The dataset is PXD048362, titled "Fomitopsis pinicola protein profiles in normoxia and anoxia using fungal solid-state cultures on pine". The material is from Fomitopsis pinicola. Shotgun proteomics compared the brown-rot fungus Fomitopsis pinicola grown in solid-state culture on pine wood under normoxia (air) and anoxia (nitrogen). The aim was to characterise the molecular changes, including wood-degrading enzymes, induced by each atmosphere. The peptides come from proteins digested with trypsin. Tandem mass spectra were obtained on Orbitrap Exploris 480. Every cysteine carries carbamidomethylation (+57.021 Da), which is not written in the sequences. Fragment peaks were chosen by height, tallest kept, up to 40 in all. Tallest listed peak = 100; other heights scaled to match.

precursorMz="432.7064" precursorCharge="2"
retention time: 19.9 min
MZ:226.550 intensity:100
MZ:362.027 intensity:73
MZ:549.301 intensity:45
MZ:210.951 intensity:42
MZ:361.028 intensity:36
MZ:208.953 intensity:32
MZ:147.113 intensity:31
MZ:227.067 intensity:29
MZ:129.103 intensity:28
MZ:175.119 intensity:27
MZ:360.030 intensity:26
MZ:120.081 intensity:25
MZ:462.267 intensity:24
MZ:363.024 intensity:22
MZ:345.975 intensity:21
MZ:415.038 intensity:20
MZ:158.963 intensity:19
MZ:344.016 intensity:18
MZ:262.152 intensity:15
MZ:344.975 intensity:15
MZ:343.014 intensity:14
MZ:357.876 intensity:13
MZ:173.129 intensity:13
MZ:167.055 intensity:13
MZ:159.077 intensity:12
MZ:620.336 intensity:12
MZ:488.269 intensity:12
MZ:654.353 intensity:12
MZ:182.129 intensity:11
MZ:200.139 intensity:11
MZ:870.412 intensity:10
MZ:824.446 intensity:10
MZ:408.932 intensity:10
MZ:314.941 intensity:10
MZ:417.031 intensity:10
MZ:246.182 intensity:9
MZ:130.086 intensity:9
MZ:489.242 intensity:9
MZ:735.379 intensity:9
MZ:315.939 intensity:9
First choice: (ac)-SDASSISR
Probability: 0.99
Modifications: acetylation on the N-terminus; Formula: C33H57N11O16; Intensity explained: 17%; Protein match: T6SS Phospholipase effector Tle1-like catalytic domain-containing protein (FOMPIDRAFT_1022395, S8FQ71); Precursor neutral mass: 863.398 Da; Residues whose order the peaks leave open: S1-D2, S5-I6
Peak labels: y5 (549.301); b2-H2O (227.067); y1 (175.119); y4 (462.267); y2 (262.152); y6 (620.336)